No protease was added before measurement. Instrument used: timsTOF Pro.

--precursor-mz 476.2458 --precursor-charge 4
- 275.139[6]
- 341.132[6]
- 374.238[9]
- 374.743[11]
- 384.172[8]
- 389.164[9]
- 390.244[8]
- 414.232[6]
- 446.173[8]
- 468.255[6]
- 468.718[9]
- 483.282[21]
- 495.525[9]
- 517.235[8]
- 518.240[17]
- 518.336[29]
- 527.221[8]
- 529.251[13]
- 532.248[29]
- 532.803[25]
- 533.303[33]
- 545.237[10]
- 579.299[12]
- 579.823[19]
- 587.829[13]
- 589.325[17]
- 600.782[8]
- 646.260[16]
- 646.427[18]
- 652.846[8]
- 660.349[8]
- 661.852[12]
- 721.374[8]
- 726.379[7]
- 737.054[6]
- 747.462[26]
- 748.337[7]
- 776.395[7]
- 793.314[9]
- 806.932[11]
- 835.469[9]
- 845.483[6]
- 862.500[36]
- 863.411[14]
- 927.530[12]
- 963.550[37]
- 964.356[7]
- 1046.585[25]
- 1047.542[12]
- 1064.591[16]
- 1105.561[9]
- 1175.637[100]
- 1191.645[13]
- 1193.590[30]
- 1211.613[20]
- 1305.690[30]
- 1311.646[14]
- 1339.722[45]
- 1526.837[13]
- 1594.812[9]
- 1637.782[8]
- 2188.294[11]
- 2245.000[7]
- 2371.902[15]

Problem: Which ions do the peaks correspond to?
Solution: 1175.637 y10-NH3, 1339.722 y11, 963.550 y8, 862.500 y7, 518.336 y4, 532.803 y9++, 1046.585 y9-H2O, 646.427 y5, 1064.591 y9, 587.829 y10-H2O++, 661.852 y11-NH3++, 806.932 y14++, 545.237 b6-H2O, 1594.812 y14-H2O, 374.238 y6++, 446.173 b5-H2O, 845.483 y7-NH3

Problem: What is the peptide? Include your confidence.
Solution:
* MSASSVFQTTDTKSKRK, 0.99

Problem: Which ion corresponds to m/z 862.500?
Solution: Peak at m/z 862.500, assigned y7: the last 7 residues (DTKSKRK), charge 1+.